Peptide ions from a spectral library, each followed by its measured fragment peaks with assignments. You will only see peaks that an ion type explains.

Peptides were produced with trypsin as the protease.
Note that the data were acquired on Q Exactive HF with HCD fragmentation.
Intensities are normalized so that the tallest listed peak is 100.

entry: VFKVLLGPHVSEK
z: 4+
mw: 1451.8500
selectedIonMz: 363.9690
mz: [101.108, 102.056, 110.072, 120.081, 129.103, 130.087, 147.113, 219.150, 258.146, 292.140, 300.162, 341.257, 348.689, 357.229, 375.239, 377.197, 391.209, 405.223, 433.742, 462.257, 490.283, 599.309, 603.867, 696.367, 735.377, 753.388, 848.458, 866.476, 979.550]
intensity: [3, 5, 24, 91, 100, 12, 8, 6, 2, 10, 8, 2, 13, 5, 12, 20, 8, 2, 8, 6, 3, 9, 2, 10, 5, 31, 2, 26, 4]
ion: ["imm K", "imm E", "imm H", "imm F", "y1-H2O", "y1-NH3", "y1", "a2", "y2-H2O", "int(GPH)", "y5 2+", "int(KVL)", "y6 2+", "b3-H2O", "b3", "y7 2+", "int(GPHV)", "int(LGPH)", "y8 2+", "y4", "y9 2+", "y5", "y11 2+", "y6", "y7-H2O", "y7", "y8-H2O", "y8", "y9"]
ID confidence: 99%

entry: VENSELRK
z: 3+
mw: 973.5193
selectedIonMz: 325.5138
mz: [72.082, 74.061, 84.045, 84.082, 86.097, 87.056, 101.108, 102.056, 112.088, 129.103, 130.087, 147.113, 201.124, 303.214, 316.691, 365.200, 416.299, 429.226, 545.341, 632.374]
intensity: [100, 14, 15, 54, 34, 5, 2, 10, 3, 29, 4, 4, 3, 2, 2, 1, 5, 3, 2, 5]
ion: ["imm V", "y1 2+", "imm E-H2O", "imm K-NH3", "imm L/I", "imm N", "imm K", "imm E", "imm R-NH3", "y1-H2O", "y1-NH3", "y1", "a2", "y2", "y5 2+", "y6-NH3 2+", "y3", "y7-H2O 2+", "y4", "y5"]
ID confidence: 95%

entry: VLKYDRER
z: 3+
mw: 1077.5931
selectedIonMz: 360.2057
mz: [84.045, 84.082, 86.097, 88.040, 101.108, 102.056, 112.087, 136.076, 158.093, 175.120, 185.165, 213.160, 230.635, 304.162, 369.680, 425.215, 433.728, 490.270]
intensity: [21, 97, 100, 9, 3, 12, 9, 13, 4, 25, 12, 3, 8, 5, 8, 5, 20, 12]
ion: ["imm E-H2O", "imm K-NH3", "imm L/I", "imm D", "imm K", "imm E", "imm R-NH3", "imm Y", "y1-NH3", "y1", "a2", "b2", "y3 2+", "y2", "y5 2+", "y6-NH3 2+", "y6 2+", "y7 2+"]
ID confidence: 98%